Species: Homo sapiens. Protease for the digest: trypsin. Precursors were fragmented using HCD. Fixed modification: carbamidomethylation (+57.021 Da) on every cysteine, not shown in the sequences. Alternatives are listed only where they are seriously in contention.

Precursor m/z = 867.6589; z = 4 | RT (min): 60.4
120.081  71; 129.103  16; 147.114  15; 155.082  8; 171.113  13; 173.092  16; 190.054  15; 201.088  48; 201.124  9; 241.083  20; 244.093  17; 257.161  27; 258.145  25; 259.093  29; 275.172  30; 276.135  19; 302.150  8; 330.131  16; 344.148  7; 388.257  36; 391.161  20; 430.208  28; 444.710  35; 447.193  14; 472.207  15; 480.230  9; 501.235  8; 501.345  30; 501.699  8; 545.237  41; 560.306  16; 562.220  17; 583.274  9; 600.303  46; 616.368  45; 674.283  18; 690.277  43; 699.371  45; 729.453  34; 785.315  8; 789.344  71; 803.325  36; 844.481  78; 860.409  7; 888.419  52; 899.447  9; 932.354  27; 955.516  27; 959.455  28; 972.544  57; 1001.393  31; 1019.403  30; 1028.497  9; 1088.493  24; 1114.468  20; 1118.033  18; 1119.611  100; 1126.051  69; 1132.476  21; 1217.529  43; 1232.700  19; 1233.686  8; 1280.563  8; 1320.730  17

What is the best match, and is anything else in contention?
[Acetyl]-M[Oxidation]KEDQVVAEEPGFQDEEESLFQDIDLLQK, firm, 99%

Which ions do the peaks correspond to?
y1 147.114
y2 275.172
y3 388.257
y4 501.345
y5 616.368
y6 729.453
y7 844.481
y8 972.544
y9 1119.611
y9++ 560.306
y10 1232.700
y19++ 1126.051
b1 190.054
b3 447.193
b4 562.220
b5 690.277
b6 789.344
b7 888.419
b7++ 444.710
b8 959.455
b8++ 480.230
b9 1088.493
b10 1217.529
y1-H2O 129.103
y2-H2O 257.161
y2-NH3 258.145
y8-NH3 955.516
internal-PG 155.082
internal-VA 171.113
internal-AE-CO 173.092
internal-AE 201.088
internal-SL 201.124
internal-EE-H2O 241.083
internal-DQ 244.093
internal-EE 259.093
internal-FQ 276.135
internal-PGF 302.150
internal-AEE 330.131
internal-DID 344.148
internal-FQD 391.161
internal-PGFQ 430.208
internal-EDQV 472.207
internal-KEDQ 501.235
internal-PGFQD 545.237
internal-PGFQDE 674.283
F immonium 120.081

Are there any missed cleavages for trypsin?
1, located after K2.

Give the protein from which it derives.
Meiotic recombination protein DMC1/LIM15 homolog (DMC1, Q14565), residues 1 to 29.

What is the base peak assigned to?
Identity of m/z 1119.611: y9 - the last 9 residues (FQDIDLLQK), charge 1+.